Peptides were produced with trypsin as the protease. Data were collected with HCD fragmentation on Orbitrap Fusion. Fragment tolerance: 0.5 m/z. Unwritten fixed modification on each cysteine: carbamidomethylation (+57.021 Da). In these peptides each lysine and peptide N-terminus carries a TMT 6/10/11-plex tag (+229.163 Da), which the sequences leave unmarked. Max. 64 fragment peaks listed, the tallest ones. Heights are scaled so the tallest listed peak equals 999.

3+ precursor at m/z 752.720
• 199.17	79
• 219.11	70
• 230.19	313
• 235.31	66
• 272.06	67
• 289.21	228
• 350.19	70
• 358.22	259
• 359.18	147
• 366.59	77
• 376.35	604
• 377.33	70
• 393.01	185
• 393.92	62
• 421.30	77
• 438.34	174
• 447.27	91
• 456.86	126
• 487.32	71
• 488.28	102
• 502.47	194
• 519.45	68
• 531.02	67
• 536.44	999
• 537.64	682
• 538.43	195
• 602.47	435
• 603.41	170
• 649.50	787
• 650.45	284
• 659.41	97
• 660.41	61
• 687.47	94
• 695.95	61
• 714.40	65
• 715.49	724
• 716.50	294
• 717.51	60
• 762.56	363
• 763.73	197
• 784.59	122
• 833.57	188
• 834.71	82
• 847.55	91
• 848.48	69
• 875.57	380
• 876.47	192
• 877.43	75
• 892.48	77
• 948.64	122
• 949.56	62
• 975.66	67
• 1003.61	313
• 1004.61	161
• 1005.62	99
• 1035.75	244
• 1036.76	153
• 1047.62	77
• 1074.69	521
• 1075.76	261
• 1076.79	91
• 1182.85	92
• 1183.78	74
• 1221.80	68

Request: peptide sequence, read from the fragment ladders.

The precursor ion at m/z 752.720 carries charge 3+, so its neutral mass is 2255.138 Da.

y ions read from the C-terminal end; the starting point is water plus a proton (19.018):
y1 376.35: +357.33 = K(+229.16)
y2 536.44: +160.09 = C(+57.02)
y3 649.50: +113.06 = L/I
y4 762.56: +113.06 = L/I
y5 833.57: +71.01 = A
y6 948.64: +115.07 = D
y7 1035.75: +87.11 = S
y8 1182.85: +147.10 = F
Gap from the last y ion to MH+: 1073.30 = unidentified residues

b ions: N-terminus first, starting mass one proton (1.007):
b2 488.28: +487.27 = perhaps E + E, after taking off the terminal +229.16
b4 715.49: +227.21 = a mass that would fit A + R, or L/I + N, or Q + V
b5 875.57: +160.08 = C(+57.02)
b6 1003.61: +128.04 = Q
b7 1074.69: +71.08 = A
b8 1221.80: +147.11 = F

Sequence with mass gaps: [487.27][227.21]CQAFSDALLCK. L = Leu or Ile.

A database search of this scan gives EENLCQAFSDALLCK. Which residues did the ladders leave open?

The gap of 487.27 is [+229.1629]-EE, calculated 487.248.
The gap of 227.21 is NL, calculated 227.127.
Its calculated mass is 2255.133 Da, and the precursor gives 2255.138.

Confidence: 99%
Ion assignments: 376.35: y1, 377.33: y1 M+1, 438.34: b5(2+), 488.28: b2, 502.47: b6(2+), 519.45: y2-17, 536.44: y2, 602.47: b3 or b8-18(2+), 649.50: y3, 650.45: y3 M+1, 687.47: a4, 715.49: b4, 716.50: b4 M+1, 762.56: y4, 763.73: y4 M+1, 833.57: y5, 834.71: y5 M+1, 847.55: a5, 875.57: b5, 876.47: b5 M+1, 948.64: y6, 975.66: a6, 1003.61: b6, 1004.61: b6 M+1, 1035.75: y7, 1036.76: y7 M+1, 1074.69: b7, 1075.76: b7 M+1, 1182.85: y8, 1183.78: y8 M+1, 1221.80: b8